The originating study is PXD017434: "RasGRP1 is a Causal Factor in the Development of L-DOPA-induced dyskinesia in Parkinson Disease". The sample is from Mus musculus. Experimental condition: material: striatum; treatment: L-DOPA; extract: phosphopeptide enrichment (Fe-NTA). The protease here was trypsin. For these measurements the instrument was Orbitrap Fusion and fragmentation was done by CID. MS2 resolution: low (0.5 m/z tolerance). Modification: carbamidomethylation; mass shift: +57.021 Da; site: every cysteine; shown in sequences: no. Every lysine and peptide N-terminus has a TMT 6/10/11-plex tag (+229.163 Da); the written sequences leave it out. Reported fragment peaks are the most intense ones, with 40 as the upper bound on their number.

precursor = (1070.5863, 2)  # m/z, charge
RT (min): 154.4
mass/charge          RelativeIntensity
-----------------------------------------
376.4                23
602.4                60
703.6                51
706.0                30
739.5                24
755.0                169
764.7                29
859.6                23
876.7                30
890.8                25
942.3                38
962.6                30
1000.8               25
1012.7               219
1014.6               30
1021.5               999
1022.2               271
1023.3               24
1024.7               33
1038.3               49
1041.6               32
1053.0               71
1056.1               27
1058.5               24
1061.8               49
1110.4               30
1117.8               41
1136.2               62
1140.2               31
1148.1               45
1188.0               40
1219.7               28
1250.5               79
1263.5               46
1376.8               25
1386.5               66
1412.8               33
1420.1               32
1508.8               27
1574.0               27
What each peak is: 376.4 = y1; 602.4 = y3; 703.6 = y4; 1117.8 = y8; 1574.0 = y12; 1219.7 = b9-H2O; 1021.5 = precursor-H3PO4^2; 1061.8 = precursor-H2O^2
Interpretation: GIS[Phospho]QTNLITTVTPEK [0.50]; alternatively GISQT[Phospho]NLITTVTPEK [0.40]